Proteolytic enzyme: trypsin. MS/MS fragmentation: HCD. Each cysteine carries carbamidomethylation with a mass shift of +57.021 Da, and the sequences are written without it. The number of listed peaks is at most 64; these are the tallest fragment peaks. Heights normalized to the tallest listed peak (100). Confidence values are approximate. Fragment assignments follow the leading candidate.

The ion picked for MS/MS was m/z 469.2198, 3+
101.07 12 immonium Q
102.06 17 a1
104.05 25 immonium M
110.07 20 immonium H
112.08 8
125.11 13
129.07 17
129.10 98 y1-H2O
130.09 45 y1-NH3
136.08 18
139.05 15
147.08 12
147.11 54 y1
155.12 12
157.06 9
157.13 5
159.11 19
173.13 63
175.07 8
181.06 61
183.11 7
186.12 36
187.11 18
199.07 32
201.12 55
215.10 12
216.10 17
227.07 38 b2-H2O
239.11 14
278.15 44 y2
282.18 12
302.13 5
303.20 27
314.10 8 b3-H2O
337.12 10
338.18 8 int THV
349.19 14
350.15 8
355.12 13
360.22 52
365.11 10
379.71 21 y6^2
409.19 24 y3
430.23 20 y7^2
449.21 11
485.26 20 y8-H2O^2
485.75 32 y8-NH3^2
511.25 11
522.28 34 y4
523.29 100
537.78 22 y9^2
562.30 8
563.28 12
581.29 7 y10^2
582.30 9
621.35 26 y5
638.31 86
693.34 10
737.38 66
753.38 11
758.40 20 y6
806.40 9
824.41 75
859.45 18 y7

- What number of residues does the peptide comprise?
  12 residues in total.

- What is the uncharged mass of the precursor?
  Mass (neutral) 1404.638 Da, computed as (m/z − 1.00728) × 3.

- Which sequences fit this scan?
  EDSSQTHVLMMK (99%)

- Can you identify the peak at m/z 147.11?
  The peak at m/z 147.11 is y1: the last residue (K), charge 1+.

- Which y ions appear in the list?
  y1, y2, y3, y4, y5, y6, y7, y9 and y10.

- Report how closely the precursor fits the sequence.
  With a calculated m/z of 469.2199, the error comes to -0.1 ppm.

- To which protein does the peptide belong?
  Sodium/potassium-transporting ATPase subunit alpha-4 (ATP1A4, Q13733), residues 504 to 515.